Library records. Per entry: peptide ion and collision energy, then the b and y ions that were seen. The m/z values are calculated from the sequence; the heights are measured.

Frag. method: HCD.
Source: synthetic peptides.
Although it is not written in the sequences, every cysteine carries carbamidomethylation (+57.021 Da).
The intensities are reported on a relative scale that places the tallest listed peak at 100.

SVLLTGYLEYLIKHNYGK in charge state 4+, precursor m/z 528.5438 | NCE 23
147.113 ... 1 "y1"
187.108 ... 40 "b2"
204.134 ... 1 "y2"
300.192 ... 12 "b3"
309.653 ... 1 "y5++"
379.213 ... 2 "y9+++"
413.276 ... 3 "b4"
422.228 ... 1 "y10+++"
430.243 ... 3 "y7++"
459.922 ... 5 "y11+++"
481.241 ... 1 "y4"
486.785 ... 3 "y8++"
514.277 ... 2 "y12+++"
533.284 ... 6 "y13+++"
566.966 ... 25 "y14+++"
568.317 ... 13 "y9++"
571.345 ... 3 "b6"
604.661 ... 18 "y15+++"
618.299 ... 3 "y5"
632.838 ... 22 "y10++"
636.680 ... 58 "b16+++"
642.356 ... 30 "y16+++"
689.380 ... 21 "y11++"
734.408 ... 3 "b7"
746.394 ... 2 "y6"
770.912 ... 8 "y12++"
799.422 ... 31 "y13++"
847.492 ... 1 "b8"
849.946 ... 100 "y14++"
859.478 ... 1 "y7"
906.488 ... 11 "y15++"
972.562 ... 1 "y8"

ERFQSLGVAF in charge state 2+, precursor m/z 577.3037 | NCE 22
166.086 ... 44 "y1"
237.123 ... 80 "y2"
286.151 ... 2 "b2"
336.192 ... 2 "y3"
381.201 ... 1 "b6++"
393.213 ... 5 "y4"
409.711 ... 7 "b7++"
433.219 ... 1 "b3"
459.246 ... 36 "b8++"
494.764 ... 33 "b9++"
506.297 ... 2 "y5"
561.278 ... 8 "b4"
593.329 ... 3 "y6"
648.310 ... 3 "b5"
761.394 ... 16 "b6"
818.416 ... 25 "b7"
868.456 ... 1 "y8"
917.484 ... 100 "b8"
988.521 ... 37 "b9"

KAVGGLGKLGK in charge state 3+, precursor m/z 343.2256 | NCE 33
147.113 ... 32 "y1"
200.139 ... 6 "b2"
204.134 ... 83 "y2"
223.160 ... 4 "y4++"
251.671 ... 10 "y5++"
299.208 ... 50 "b3"
308.213 ... 10 "y6++"
317.218 ... 84 "y3"
336.724 ... 9 "y7++"
356.229 ... 32 "b4"
365.235 ... 16 "y8++"
413.251 ... 74 "b5"
414.769 ... 7 "y9++"
445.313 ... 20 "y4"
450.287 ... 5 "y10++"
502.335 ... 100 "y5"
526.335 ... 47 "b6"
583.356 ... 17 "b7"
615.419 ... 12 "y6"
672.440 ... 16 "y7"
711.451 ... 8 "b8"
729.462 ... 96 "y8"
828.530 ... 3 "y9"